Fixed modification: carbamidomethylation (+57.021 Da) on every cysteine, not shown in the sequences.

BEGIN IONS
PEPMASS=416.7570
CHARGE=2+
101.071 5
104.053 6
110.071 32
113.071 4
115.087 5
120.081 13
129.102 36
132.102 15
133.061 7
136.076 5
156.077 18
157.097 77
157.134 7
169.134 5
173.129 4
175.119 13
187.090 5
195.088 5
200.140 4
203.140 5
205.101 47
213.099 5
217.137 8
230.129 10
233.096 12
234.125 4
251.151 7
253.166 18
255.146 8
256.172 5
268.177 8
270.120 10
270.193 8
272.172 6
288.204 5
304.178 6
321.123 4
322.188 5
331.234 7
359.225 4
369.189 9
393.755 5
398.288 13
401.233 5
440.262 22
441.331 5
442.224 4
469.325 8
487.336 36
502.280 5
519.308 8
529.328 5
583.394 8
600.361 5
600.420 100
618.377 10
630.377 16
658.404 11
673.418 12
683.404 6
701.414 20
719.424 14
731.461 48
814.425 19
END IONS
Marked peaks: y5 at 600.42, y6 at 731.46, a2 at 205.10, y4 at 487.34, b6 at 701.41, b5 at 630.38, y1 at 132.10, int. IRK at 398.29, a6 at 673.42, b2 at 233.10, y4-H2O at 469.33, y5-NH3 at 583.39, y3 at 331.23, imm M at 104.05, b6-H2O at 683.40, int. MIR at 401.23, b4 at 502.28, y2 at 203.14, int. MIRK at 529.33
Putative peptide: TMIRKAL (almost certain, 99%)
Monoisotopic mass: 831.5000 Da
Precursor mass error: -0.7 ppm
Intensity explained: 44%
Bonds covered: 6 of 6
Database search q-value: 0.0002
Species: Caenorhabditis elegans
Specificity: one end was not made by the enzyme

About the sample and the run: Species: Caenorhabditis elegans. Experimental condition: strain: syp-4::ha(ie29); gfp::cosa-1(meIs8); genotype: HA-tagged SYP-4, GFP-tagged COSA-1; material: meiotic nuclei from germline; time: young adult (48 hours after L1); medium: peptone-enriched nematode growth medium with E. coli OP50; treatment: bait: anti-HA antibody (SYP-4::HA); extract: anti-HA immunoprecipitation, in-gel digestion. Protein digestion was performed with chymotrypsin.